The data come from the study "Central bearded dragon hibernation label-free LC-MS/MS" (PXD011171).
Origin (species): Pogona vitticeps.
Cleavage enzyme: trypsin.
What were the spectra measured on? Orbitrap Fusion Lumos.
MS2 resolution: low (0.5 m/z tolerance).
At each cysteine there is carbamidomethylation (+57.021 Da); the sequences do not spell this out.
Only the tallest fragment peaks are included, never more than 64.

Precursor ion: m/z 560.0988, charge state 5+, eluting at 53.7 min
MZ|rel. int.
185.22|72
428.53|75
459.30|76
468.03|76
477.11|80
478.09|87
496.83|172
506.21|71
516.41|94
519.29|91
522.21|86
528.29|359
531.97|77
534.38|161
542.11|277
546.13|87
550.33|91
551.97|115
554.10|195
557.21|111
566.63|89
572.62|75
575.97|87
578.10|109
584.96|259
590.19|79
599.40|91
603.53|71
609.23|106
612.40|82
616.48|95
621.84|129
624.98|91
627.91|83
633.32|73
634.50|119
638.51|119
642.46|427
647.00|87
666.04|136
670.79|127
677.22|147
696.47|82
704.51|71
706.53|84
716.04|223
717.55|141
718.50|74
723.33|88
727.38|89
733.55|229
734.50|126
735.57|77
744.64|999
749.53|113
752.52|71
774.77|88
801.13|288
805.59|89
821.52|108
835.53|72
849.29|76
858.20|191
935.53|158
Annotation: 744.64 y(13)++; 642.46 y(11)++; 528.29 y(9)++; 801.13 y(14)++; 542.11 b(11)++; 584.96 y(10)++; 716.04 y(12)++; 858.20 y(15)++; 496.83 y(13)+++; 935.53 b(10); 821.52 b(9); 572.62 y(15)+++
Sequence: VLRPPGGGSNFNLGFDLPKEQQGGRR (prob. 0.90)
Modifications: none; Calculated mass: 2795.4579 Da; Error: -0.1 ppm; Explained intensity: 41%; Backbone bonds with an ion: 9 of 25; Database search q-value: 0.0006; Taxon: Pogona vitticeps; Precursor neutral mass: 2795.458 Da; Residues the ladder does not order: V1-S9, P18-R26